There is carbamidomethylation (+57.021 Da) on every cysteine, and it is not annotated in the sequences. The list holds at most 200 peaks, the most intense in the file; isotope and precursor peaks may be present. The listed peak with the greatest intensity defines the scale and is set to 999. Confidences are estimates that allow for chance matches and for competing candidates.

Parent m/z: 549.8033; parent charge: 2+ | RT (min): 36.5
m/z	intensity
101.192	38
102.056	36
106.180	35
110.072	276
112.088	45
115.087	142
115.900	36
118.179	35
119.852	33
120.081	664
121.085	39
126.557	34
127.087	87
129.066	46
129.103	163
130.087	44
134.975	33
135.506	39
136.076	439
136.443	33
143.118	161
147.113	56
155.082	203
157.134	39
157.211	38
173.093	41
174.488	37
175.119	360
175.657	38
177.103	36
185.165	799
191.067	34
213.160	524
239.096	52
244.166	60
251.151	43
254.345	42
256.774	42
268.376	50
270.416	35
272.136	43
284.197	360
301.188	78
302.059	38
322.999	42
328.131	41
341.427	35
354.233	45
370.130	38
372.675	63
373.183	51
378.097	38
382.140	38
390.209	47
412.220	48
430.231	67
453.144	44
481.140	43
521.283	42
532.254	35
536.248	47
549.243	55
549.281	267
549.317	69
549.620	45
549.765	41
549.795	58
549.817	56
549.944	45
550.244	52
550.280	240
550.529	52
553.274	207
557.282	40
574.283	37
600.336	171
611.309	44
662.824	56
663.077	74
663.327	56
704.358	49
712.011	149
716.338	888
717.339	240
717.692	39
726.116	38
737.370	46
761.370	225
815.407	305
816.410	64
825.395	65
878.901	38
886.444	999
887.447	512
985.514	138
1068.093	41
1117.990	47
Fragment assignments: 175.119 = y1+ | 390.209 = y3+ | 553.274 = y4+ | 716.338 = y5+ | 815.407 = y6+ | 886.444 = y7+ | 985.514 = y8+ | 213.160 = b2+ | 284.197 = b3+ | 272.136 = y2-NH3+ | 373.183 = y3-NH3+ | 536.248 = y4-NH3+ | 185.165 = a2+ | 112.088 = immonium R-NH3 | 136.076 = immonium Y | 717.339 = y5+ 13C | 816.410 = y6+ 13C | 887.447 = y7+ 13C
First choice: LVAVYYTNR
Certainty: almost certain, 99%
Formula: C51H79N13O14
Calculated mass: 1097.5869 Da
Mass error: +4.6 ppm
Intensity explained: 51%
Bond coverage: 7 of 8
Protein: E3 ubiquitin-protein ligase CHIP (STUB1, Q9UNE7)
Species: Homo sapiens
Order not fixed by the main ion series: T7-N8

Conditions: Sample organism: Homo sapiens. The sample: strain: HEK293; material: cells; fraction: 14. Tandem mass spectra were obtained by HCD.